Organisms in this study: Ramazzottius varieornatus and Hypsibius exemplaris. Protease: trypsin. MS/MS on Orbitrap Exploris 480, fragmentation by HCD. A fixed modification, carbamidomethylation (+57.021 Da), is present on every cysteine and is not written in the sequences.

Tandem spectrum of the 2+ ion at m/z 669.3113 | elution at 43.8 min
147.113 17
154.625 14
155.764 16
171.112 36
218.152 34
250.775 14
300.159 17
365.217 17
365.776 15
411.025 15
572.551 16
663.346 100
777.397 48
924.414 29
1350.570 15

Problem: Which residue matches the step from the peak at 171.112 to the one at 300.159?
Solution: The spacing comes out at 129.047. That corresponds to glutamate (E), residue mass 129.043.

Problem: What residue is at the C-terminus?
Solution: Lysine [K].

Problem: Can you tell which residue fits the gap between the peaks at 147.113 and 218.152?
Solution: Spacing 71.039 -> alanine (A), residue mass 71.037.

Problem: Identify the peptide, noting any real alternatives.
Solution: LGENM(ox)NPNSFAK, probability 99%

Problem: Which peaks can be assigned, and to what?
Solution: y1 147.113; y2 218.152; y3 365.217; y6 663.346; y7 777.397; y8 924.414; b2 171.112; b3 300.159

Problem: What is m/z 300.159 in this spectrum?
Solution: You are looking at b3 at m/z 300.159, which corresponds to the first 3 residues (LGE), charge 1+.

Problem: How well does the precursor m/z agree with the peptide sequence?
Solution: Expected m/z 669.3114; deviation -0.1 ppm.

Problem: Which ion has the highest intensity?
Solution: m/z 663.346 represents y6, namely the last 6 residues (PNSFAK), charge 1+.

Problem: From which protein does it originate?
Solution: H/ACA ribonucleoprotein complex subunit (BV898_18686, A0A9X6NKE9, Hypsibius exemplaris), residues 121 to 132.